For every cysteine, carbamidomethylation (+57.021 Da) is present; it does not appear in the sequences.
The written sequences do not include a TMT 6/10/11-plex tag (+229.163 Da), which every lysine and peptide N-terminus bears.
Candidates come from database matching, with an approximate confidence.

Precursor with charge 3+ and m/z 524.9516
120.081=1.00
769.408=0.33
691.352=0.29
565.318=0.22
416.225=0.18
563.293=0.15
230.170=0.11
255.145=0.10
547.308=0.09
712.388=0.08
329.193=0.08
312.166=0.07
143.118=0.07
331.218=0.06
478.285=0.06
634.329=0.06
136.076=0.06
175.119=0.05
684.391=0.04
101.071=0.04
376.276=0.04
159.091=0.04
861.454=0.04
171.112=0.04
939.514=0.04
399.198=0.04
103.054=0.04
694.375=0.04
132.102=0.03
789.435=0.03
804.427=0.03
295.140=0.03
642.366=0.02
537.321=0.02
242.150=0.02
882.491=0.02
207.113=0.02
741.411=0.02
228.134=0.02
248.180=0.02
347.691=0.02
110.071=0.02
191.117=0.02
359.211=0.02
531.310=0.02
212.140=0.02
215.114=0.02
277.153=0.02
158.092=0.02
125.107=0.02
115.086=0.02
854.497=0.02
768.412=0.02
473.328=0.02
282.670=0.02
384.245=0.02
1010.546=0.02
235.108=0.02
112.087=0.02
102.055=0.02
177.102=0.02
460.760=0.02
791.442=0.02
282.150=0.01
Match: TFSFGLGAFSGPR
Match confidence: almost certain
Runners-up: n/a
PTMs: only the fixed ones
Calculated monoisotopic mass: 1571.8299 Da
Mass error: +1.9 ppm
Cleavages seen: 11 of 12
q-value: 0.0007
Specificity: one end was not made by the enzyme
Fragment annotation:
112.09: Imm-R-NH3
120.08: Imm-F
143.12: internal-GL-CO
158.09: y1-NH3
171.11: internal-GL
175.12: y1
207.11: internal-FS-CO
228.13: internal-GLG
230.17: whole tag
235.11: internal-FS
242.15: internal-LGA
255.15: y2-NH3
282.15: y5^2
312.17: y3-NH3
329.19: y3
331.22: b1
399.20: y4-NH3
416.23: y4
478.29: b2
537.32: a3
547.31: b3-H2O
563.29: y5
565.32: b3
634.33: y6
684.39: a4
691.35: y7
694.38: b4-H2O
712.39: b4
741.41: a5
769.41: b5
804.43: y8
854.50: a6
861.45: y9
882.49: b6
939.51: b7
1010.55: b8

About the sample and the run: The biological source of the sample is Bos taurus. Sample details: material: serum; time: 12-24 h after calving; mixed groups: retained placenta and physiologic puerperium samples plus pooled internal standard. Digest: trypsin. Mass spectrometer used: Q Exactive.